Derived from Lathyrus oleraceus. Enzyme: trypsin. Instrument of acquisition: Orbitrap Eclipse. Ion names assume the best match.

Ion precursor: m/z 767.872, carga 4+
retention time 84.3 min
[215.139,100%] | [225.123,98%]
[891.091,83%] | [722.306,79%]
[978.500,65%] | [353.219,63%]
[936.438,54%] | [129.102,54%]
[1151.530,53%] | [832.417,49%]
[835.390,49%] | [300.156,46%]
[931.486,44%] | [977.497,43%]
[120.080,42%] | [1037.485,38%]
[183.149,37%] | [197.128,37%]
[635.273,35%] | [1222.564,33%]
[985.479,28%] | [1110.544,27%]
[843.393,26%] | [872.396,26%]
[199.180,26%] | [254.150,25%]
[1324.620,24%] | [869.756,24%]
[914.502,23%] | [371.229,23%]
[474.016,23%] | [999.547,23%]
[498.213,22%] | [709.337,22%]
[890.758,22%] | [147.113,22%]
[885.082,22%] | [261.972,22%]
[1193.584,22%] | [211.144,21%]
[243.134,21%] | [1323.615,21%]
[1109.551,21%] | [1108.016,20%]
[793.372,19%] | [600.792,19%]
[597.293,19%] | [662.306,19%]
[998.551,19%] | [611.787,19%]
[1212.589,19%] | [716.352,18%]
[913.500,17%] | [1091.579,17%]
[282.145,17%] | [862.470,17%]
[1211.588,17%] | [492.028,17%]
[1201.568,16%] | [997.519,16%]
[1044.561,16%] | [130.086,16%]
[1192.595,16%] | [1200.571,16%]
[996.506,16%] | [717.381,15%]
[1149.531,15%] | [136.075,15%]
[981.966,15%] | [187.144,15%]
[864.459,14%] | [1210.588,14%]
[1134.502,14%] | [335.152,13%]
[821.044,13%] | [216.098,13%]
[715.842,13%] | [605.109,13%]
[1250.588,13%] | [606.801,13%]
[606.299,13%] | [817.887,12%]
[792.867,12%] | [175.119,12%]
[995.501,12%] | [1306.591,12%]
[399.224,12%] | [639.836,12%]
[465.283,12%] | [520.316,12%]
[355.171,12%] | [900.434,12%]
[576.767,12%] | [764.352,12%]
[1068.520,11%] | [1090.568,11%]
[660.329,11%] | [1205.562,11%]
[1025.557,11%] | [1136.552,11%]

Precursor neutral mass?
The calculation (m/z − 1.00728) × 4 returns 3067.459 Da.

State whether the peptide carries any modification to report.
Yes, it carries oxidation on M8 and carbamidomethylation on C26.

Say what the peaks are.
- 175.12: y1
- 335.15: y2
- 498.21: y3
- 635.27: y4
- 722.31: y5
- 835.39: y6
- 936.44: y7
- 1037.49: y8
- 1151.53: y9
- 1222.56: y10
- 611.79: y10(2+)
- 1323.62: y11
- 662.31: y11(2+)
- 764.35: y13(2+)
- 792.87: y14(2+)
- 843.39: y15(2+)
- 890.76: y23(3+)
- 243.13: b2
- 300.16: b3
- 399.22: b4
- 1134.50: y9-NH3
- 1306.59: y11-NH3
- 225.12: b2-H2O
- 282.15: b3-H2O
- 215.14: a2
- 371.23: a4
- 216.10: TGG internal
- 254.15: GVP internal
- 709.34: PIVM(+15.99)HD internal
- 120.08: imm. F
- 136.08: imm. Y
- 793.37: y14(2+) 13C
- 1324.62: y11 13C

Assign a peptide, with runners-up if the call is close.
#1 ELGVPIVM(+15.99)HDYLTGGFTANTTLSHYC(+57.02)R | firm, 99%
Likely co-fragmented peptide: IITHPNFNGNTLDNDIM(+15.99)LIK [z=3] - y1 147.11, b4 465.28, y4 520.32, y7 862.47, y8 977.50